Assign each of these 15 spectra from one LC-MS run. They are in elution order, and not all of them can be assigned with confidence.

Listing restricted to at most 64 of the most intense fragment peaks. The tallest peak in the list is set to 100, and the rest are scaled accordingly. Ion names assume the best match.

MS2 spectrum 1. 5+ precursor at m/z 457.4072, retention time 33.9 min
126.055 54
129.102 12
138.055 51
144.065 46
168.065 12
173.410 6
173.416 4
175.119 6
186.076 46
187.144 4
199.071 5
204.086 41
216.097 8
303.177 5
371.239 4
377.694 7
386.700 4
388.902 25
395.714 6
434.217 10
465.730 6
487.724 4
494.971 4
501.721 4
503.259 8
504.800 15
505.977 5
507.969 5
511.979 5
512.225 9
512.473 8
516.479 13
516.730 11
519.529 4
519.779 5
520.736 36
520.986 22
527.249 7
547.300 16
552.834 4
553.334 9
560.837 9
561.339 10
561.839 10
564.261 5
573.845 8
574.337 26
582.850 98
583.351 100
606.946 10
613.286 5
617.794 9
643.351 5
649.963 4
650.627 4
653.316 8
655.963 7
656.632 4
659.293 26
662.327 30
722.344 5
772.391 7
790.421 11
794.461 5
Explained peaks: 175.12 (y1 +R); 303.18 (y2 +Q); 434.22 (y3 +M); 547.30 (y4 +I); 662.33 (y5 +D); 790.42 (y6 +K); 395.71 (y6++); 503.26 (y8++ +SQ); 617.79 (y11++ +GGD); 653.32 (y12++ +A); 527.25 (y14+++ +HH); 655.96 (y17+++ +EQE); 216.10 (a2); 138.06 (HexNAc fragment); 144.07 (HexNAc fragment); 168.07 (HexNAc-2H2O); 186.08 (HexNAc-H2O); 204.09 (HexNAc); 520.74 (Y0++++); 520.99 (Y0++++ isotope)
Call: NEQEHHAGGDS[Glycan:O-HexNAc1]QKDIMQR
Assignment confidence: very likely
Precursor mass error: +0.6 ppm
Cleavages seen: 11 of 17
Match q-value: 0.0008
Taxon: Homo sapiens

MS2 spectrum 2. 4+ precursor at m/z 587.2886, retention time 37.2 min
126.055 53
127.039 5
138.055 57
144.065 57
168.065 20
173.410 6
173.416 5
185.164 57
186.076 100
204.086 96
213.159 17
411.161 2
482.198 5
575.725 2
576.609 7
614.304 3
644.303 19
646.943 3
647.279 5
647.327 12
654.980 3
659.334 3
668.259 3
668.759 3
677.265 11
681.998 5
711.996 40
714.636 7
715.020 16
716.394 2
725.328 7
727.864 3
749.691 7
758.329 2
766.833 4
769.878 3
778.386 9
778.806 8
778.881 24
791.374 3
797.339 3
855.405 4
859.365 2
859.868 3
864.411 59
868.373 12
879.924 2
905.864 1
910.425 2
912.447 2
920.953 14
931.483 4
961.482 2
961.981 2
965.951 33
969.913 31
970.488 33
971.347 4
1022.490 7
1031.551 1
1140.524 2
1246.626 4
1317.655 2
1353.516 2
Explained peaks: 716.39 (y6); 931.48 (y8 +SQ); 1246.63 (y11 +SEV); 1317.66 (y12 +A); 659.33 (y12++); 727.86 (y13++ +H); 778.39 (y14++ +T); 864.41 (y16++ +GD); 576.61 (y16+++); 920.95 (y17++ +I); 614.30 (y17+++); 213.16 (b2 +VI); 910.43 (b9); 769.88 (y14-NH3++); 855.41 (y16-H2O++); 912.45 (y17-NH3++); 185.16 (a2); 138.06 (HexNAc fragment); 144.07 (HexNAc fragment); 168.07 (HexNAc-2H2O); 186.08 (HexNAc-H2O); 204.09 (HexNAc); 647.33 (Y0+++); 715.02 (Y1+++); 970.49 (Y0++); 411.16 (int GDTH)
Call: VIGDTHASEVSQKPNTEK, carrying O-linked sugar of composition HexNAc2 (+406.159 Da) at an undetermined site
Assignment confidence: very likely

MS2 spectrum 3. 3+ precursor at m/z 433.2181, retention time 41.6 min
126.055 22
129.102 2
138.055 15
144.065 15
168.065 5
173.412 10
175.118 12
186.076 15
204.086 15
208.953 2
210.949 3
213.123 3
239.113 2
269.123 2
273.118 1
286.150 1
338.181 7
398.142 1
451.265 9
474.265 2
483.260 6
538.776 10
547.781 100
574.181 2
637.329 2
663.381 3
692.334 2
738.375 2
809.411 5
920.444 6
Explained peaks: 175.12 (y1 +R); 474.27 (y4 +ALD); 637.33 (y5 +Y); 738.38 (y6 +T); 809.41 (y7 +A); 483.26 (y8++ +R); 286.15 (b2 +ER); 692.33 (b6); 920.44 (b8 +LD); 273.12 (y2-NH3); 269.12 (b2-NH3); 138.06 (HexNAc fragment); 144.07 (HexNAc fragment); 168.07 (HexNAc-2H2O); 186.08 (HexNAc-H2O); 204.09 (HexNAc); 547.78 (Y0++)
Call: ERAT[Glycan:O-HexNAc1]YALDR
Assignment confidence: very likely
Precursor mass error: +1.1 ppm
Cleavages seen: 7 of 8
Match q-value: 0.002
Taxon: Homo sapiens

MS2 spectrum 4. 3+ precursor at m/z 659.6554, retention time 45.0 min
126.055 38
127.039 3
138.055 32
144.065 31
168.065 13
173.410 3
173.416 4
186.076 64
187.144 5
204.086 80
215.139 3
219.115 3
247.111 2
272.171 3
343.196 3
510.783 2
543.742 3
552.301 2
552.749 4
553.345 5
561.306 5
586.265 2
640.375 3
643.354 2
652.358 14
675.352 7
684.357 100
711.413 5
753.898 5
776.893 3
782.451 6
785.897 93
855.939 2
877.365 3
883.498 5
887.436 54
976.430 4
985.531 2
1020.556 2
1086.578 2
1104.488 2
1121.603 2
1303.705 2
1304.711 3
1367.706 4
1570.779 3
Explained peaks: 272.17 (y2 +PR); 553.35 (y5 +PAL); 640.38 (y6 +S); 711.41 (y7 +A); 782.45 (y8 +A); 883.50 (y9 +T); 1020.56 (y10 +H); 510.78 (y10++); 1121.60 (y11 +T); 561.31 (y11++); 247.11 (b2 +M[Oxidation]V); 586.27 (b5 +THT); 552.30 (y11-H2O++); 219.12 (a2); 138.06 (HexNAc fragment); 144.07 (HexNAc fragment); 168.07 (HexNAc-2H2O); 186.08 (HexNAc-H2O); 204.09 (HexNAc); 684.36 (Y0++); 785.90 (Y1++); 1367.71 (Y0); 1570.78 (Y1)
Call: M[Oxidation]VTHTAASPALPR with O-linked sugar of composition HexNAc3 (+609.238 Da) (unlocalised)
Assignment confidence: very likely

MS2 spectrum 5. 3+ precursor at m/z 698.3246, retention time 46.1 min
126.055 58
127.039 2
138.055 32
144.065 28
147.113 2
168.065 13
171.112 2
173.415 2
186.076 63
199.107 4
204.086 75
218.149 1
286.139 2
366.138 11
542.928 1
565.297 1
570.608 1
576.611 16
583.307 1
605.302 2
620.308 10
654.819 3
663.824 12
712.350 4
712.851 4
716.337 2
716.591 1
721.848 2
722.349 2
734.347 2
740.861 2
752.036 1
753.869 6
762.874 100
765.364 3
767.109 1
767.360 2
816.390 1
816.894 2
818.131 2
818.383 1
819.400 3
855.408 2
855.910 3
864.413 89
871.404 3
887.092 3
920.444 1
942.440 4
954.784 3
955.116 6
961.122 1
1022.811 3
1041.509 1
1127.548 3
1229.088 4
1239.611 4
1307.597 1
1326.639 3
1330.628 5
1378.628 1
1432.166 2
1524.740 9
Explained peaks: 147.11 (y1 +K); 218.15 (y2 +A); 605.30 (y5 +SNW); 734.35 (y6 +E); 871.40 (y7 +H); 942.44 (y8 +A); 1041.51 (y9 +V); 1239.61 (y11 +PT); 620.31 (y11++); 1326.64 (y12 +S); 663.82 (y12++); 712.35 (y13++ +P); 199.11 (b2 +TP); 286.14 (b3 +S); 583.31 (b6 +PTV); 920.44 (b9 +AHE); 1307.60 (b12 +SNW); 1378.63 (b13 +A); 716.34 (y6-H2O); 654.82 (y12-H2O++); 565.30 (b6-H2O); 171.11 (a2); 138.06 (HexNAc fragment); 144.07 (HexNAc fragment); 168.07 (HexNAc-2H2O); 186.08 (HexNAc-H2O); 204.09 (HexNAc); 366.14 (HexHexNAc); 576.61 (Y1+++); 762.87 (Y0++); 864.41 (Y1++); 1524.74 (Y0); 712.85 (y13++ isotope)
Call: TPSPTVAHESNWAK + O-linked sugar of composition HexNAc2Hex1 (+568.212 Da) (site open)
Assignment confidence: very likely

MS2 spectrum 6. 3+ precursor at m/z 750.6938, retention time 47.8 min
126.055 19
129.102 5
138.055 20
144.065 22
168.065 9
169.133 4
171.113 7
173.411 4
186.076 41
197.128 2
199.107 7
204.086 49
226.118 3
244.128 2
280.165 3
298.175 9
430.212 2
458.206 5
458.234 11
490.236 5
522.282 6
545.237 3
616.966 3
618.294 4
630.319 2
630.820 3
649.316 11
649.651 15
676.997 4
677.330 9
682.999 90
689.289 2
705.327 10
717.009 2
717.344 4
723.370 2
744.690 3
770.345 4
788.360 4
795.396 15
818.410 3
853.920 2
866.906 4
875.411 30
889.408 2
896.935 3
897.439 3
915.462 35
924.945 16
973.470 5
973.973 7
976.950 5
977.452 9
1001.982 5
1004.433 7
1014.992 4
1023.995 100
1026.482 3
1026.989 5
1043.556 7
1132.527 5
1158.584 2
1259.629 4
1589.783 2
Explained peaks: 490.24 (y5); 618.29 (y6 +Q); 705.33 (y7 +S); 818.41 (y8 +L); 915.46 (y9 +P); 458.23 (y9++); 1043.56 (y10 +K); 522.28 (y10++); 1158.58 (y11 +D); 1259.63 (y12 +T); 630.32 (y12++); 723.37 (y14++ +SV); 1589.78 (y16 +SG); 795.40 (y16++); 875.41 (y17++ +C[Carbamidomethyl]); 924.95 (y18++ +V); 616.97 (y18+++); 973.47 (y19++ +P); 649.32 (y19+++); 199.11 (b2 +TP); 298.18 (b3 +V); 458.21 (b4 +C[Carbamidomethyl]); 545.24 (b5 +S); 689.29 (b7 +GS); 788.36 (b8 +V); 889.41 (b9 +T); 1004.43 (b10 +D); 1132.53 (b11 +K); 280.17 (b3-H2O); 770.35 (b8-H2O); 171.11 (a2); 430.21 (a4); 138.06 (HexNAc fragment); 144.07 (HexNAc fragment); 168.07 (HexNAc-2H2O); 186.08 (HexNAc-H2O); 204.09 (HexNAc); 683.00 (Y0+++); 1024.00 (Y0++); 169.13 (int PV-CO); 197.13 (int PV); 244.13 (int DK); 630.82 (y12++ isotope); 649.65 (y19+++ isotope); 973.97 (y19++ isotope)
Call: TPVC[Carbamidomethyl]SGSVTDKPLSQGNSGR and O-linked sugar of composition HexNAc1 (+203.079 Da), position not fixed by the fragments
Assignment confidence: very likely

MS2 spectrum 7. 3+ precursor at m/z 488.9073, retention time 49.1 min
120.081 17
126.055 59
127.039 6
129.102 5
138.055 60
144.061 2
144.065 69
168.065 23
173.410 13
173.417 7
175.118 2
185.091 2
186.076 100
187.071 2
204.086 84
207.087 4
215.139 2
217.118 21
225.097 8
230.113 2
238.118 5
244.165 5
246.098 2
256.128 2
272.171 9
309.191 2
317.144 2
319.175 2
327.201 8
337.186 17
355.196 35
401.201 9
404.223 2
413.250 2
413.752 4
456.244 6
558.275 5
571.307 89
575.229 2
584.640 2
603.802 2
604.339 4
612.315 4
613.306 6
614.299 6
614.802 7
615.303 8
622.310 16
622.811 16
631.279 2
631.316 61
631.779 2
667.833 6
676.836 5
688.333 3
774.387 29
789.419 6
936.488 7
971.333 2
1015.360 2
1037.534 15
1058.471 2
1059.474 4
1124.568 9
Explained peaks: 175.12 (y1 +R); 404.22 (y3 +TQ); 604.34 (y5 +SL); 789.42 (y7 +GQ); 936.49 (y8 +F); 1037.53 (y9 +T); 1124.57 (y10 +S); 225.10 (b2 +HS); 207.09 (b2-H2O); 138.06 (HexNAc fragment); 144.07 (HexNAc fragment); 168.07 (HexNAc-2H2O); 186.08 (HexNAc-H2O); 204.09 (HexNAc); 631.32 (Y0++); 215.14 (int LT); 230.11 (int TQ); 120.08 (Imm-F)
Call: HSTFGQSLTQR and O-linked sugar of composition HexNAc1 (+203.079 Da), position not fixed by the fragments
Assignment confidence: very likely

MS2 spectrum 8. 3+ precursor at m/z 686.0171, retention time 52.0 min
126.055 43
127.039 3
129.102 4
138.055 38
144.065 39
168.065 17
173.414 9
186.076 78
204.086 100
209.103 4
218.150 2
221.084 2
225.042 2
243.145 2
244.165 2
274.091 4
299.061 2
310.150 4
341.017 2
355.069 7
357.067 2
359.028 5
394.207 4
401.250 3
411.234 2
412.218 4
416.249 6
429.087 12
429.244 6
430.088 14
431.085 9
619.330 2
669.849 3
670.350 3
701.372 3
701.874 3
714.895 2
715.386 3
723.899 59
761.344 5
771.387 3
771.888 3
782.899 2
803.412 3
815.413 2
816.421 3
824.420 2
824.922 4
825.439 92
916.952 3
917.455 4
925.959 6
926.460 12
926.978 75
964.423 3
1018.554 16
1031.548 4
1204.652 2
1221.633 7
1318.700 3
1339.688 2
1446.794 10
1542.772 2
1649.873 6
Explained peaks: nothing assigned
Call: unknown

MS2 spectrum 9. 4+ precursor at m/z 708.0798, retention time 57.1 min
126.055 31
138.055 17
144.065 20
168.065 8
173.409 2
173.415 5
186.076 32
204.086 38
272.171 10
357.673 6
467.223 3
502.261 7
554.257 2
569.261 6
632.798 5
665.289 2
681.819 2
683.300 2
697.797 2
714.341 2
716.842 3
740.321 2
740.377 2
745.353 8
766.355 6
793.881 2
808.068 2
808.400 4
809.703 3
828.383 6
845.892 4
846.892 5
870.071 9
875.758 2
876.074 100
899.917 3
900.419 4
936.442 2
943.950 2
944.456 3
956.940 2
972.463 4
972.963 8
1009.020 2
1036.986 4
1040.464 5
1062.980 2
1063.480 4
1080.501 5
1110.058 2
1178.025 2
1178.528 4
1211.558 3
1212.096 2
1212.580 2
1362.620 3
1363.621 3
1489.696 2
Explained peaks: 272.17 (y2 +PR); 502.26 (y4 +TE); 714.34 (y6 +PD); 357.67 (y6++); 828.38 (y8 +GG); 1040.46 (y10 +PD); 569.26 (y11++ +P); 1362.62 (y14 +PAG); 681.82 (y14++); 845.89 (y17++ +GRD); 943.95 (y19++ +PV); 972.46 (y20++ +G); 1036.99 (y21++ +E); 1080.50 (y22++ +S); 766.36 (y23+++ +H); 467.22 (b4); 554.26 (b5 +S); 683.30 (b6 +E); 740.32 (b7 +G); 936.44 (b9 +PV); 632.80 (b12++ +GRD); 716.84 (b14++ +PA); 1489.70 (b15 +G); 745.35 (b15++); 793.88 (b16++ +P); 899.92 (b18++ +PD); 956.94 (b20++ +GG); 1062.98 (b22++ +PD); 1178.03 (b24++ +TE); 665.29 (b6-H2O); 138.06 (HexNAc fragment); 144.07 (HexNAc fragment); 168.07 (HexNAc-2H2O); 186.08 (HexNAc-H2O); 204.09 (HexNAc); 876.07 (Y0+++); 900.42 (b18++ isotope); 944.46 (y19++ isotope); 972.96 (y20++ isotope); 1063.48 (b22++ isotope); 1178.53 (b24++ isotope); 1363.62 (y14 isotope)
Call: SLEHSEGPVGRDPAGPPDGGPDTEPR plus O-linked sugar of composition HexNAc1 (+203.079 Da), site not determined
Assignment confidence: very likely

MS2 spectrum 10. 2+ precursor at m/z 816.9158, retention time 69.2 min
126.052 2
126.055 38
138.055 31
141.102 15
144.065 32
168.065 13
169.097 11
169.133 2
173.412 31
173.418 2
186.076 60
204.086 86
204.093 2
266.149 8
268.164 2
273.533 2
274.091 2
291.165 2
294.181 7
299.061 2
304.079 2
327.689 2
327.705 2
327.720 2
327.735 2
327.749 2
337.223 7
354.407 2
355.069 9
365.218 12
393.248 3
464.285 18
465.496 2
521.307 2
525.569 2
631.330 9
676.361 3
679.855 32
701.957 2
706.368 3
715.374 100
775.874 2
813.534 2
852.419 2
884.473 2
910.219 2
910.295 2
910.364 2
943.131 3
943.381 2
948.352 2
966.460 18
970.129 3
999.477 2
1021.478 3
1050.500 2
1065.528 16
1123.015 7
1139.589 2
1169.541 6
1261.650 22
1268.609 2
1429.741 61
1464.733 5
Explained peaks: 291.17 (y3 +GSK); 852.42 (y8); 966.46 (y10 +GG); 1065.53 (y11 +V); 1261.65 (y13 +PV); 631.33 (y13++); 679.86 (y14++ +P); 169.10 (b2 +AP); 266.15 (b3 +P); 365.22 (b4 +V); 464.29 (b5 +V); 521.31 (b6 +G); 1139.59 (b12); 141.10 (a2); 337.22 (a4); 138.06 (HexNAc fragment); 144.07 (HexNAc fragment); 168.07 (HexNAc-2H2O); 186.08 (HexNAc-H2O); 204.09 (HexNAc); 715.37 (Y0++); 1429.74 (Y0); 294.18 (int PPV); 393.25 (int PPVV)
Call: APPVVGGFNSNVGSK with O-linked sugar of composition HexNAc1 (+203.079 Da) (unlocalised)
Assignment confidence: very likely

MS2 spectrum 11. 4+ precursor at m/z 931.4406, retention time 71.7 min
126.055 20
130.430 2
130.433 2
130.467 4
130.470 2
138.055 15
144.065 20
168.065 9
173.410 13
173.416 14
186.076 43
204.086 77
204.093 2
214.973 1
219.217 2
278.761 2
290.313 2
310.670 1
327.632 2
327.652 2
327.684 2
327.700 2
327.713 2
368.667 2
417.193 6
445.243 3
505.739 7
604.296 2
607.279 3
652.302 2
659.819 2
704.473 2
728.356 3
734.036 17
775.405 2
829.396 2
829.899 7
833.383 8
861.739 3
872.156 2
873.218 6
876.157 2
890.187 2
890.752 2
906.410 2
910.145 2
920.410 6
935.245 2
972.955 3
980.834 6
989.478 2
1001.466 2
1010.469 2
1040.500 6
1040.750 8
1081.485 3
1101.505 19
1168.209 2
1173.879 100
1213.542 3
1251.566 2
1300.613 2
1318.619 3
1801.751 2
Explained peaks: nothing assigned
Call: unassigned

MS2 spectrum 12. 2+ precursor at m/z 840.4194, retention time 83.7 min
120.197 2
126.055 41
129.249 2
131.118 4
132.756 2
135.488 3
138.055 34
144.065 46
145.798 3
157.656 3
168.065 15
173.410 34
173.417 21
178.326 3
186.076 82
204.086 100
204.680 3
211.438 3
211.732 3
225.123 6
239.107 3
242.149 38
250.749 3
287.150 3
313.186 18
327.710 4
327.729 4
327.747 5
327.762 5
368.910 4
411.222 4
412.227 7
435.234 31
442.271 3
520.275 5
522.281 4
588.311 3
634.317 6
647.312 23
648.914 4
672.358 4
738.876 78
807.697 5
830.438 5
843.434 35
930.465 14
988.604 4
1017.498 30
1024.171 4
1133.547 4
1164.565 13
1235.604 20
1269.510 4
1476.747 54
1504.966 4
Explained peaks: 435.23 (y3 +PYR); 647.31 (y5 +PD); 843.43 (y7 +PV); 930.47 (y8 +S); 1017.50 (y9 +S); 1164.57 (y10 +F); 1235.60 (y11 +A); 242.15 (b2 +LQ); 313.19 (b3 +A); 634.32 (b6 +FSS); 830.44 (b8 +PV); 225.12 (b2-NH3); 138.06 (HexNAc fragment); 144.07 (HexNAc fragment); 168.07 (HexNAc-2H2O); 186.08 (HexNAc-H2O); 204.09 (HexNAc); 738.88 (Y0++); 1476.75 (Y0)
Call: LQAFSSPVPDPYR + O-linked sugar of composition HexNAc1 (+203.079 Da) (site open)
Assignment confidence: very likely

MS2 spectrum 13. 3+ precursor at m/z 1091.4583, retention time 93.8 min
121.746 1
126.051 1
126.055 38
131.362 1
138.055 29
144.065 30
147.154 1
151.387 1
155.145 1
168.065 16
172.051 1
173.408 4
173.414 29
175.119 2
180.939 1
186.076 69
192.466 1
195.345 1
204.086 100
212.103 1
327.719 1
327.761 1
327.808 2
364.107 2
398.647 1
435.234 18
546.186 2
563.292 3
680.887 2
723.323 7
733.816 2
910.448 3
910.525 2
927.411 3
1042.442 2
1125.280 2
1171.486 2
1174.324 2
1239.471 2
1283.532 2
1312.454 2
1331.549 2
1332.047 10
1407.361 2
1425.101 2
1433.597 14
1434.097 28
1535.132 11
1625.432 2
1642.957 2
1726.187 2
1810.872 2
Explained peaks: nothing assigned
Call: unassigned

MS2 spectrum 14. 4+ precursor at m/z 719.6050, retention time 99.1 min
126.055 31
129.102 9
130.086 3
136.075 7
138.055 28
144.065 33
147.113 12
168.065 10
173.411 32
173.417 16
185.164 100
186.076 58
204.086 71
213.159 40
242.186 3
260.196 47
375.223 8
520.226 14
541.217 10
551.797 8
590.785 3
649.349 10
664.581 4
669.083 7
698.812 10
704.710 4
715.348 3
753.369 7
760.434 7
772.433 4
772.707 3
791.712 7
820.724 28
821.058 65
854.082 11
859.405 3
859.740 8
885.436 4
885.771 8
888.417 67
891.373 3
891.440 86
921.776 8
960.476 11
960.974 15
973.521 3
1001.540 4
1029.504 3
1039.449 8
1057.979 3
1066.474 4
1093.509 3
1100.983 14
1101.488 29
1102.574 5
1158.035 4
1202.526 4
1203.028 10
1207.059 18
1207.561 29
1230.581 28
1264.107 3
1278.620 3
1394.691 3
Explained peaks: 147.11 (y1 +K); 260.20 (y2 +I); 375.22 (y3 +D); 772.43 (y6 +HFI); 1001.54 (y8 +TQ); 551.80 (y9++ +T); 1394.69 (y11 +YE); 960.48 (y18++); 772.71 (y21+++ +MQH); 791.71 (y22+++ +G); 1230.58 (y23++ +S); 820.72 (y23+++); 213.16 (b2 +LV); 753.37 (b7); 1278.62 (b14); 1207.06 (b23++); 129.10 (y1-H2O); 130.09 (y1-NH3); 242.19 (y2-H2O); 185.16 (a2); 138.06 (HexNAc fragment); 144.07 (HexNAc fragment); 168.07 (HexNAc-2H2O); 186.08 (HexNAc-H2O); 204.09 (HexNAc); 891.44 (Y0+++); 136.08 (Imm-Y); 821.06 (y23+++ isotope); 960.97 (y18++ isotope); 1207.56 (b23++ isotope)
Call: LVSGMQHPGSAGGVYETTQHFIDIK and O-linked sugar of composition HexNAc1 (+203.079 Da), position not fixed by the fragments
Assignment confidence: very likely

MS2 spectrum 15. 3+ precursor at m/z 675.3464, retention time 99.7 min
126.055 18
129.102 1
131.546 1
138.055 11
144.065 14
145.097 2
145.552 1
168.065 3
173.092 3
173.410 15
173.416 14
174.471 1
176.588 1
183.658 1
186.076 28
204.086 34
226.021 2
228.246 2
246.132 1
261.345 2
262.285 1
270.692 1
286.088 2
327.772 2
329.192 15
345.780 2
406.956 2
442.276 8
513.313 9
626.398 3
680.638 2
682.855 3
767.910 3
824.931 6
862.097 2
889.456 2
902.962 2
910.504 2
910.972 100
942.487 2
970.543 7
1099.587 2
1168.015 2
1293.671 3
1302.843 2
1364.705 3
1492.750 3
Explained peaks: 329.19 (y3 +PGR); 442.28 (y4 +L); 513.31 (y5 +A); 626.40 (y6 +I); 970.54 (y9 +GWT); 1099.59 (y10 +E); 1293.67 (y12 +GH); 1364.71 (y13 +A); 682.86 (y13++); 767.91 (y15++ +GL); 824.93 (y16++ +N); 173.09 (b2 +TA); 1492.75 (b15); 145.10 (a2); 138.06 (HexNAc fragment); 144.07 (HexNAc fragment); 168.07 (HexNAc-2H2O); 186.08 (HexNAc-H2O); 204.09 (HexNAc); 910.97 (Y0++)
Call: TANGLAGHEGWTIALPGR plus O-linked sugar of composition HexNAc1 (+203.079 Da), site not determined
Assignment confidence: very likely

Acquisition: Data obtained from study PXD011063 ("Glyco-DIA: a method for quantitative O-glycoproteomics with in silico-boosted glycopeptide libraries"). Species: Homo sapiens. Proteins were subjected to digestion with trypsin. Measured on Orbitrap Fusion (HCD).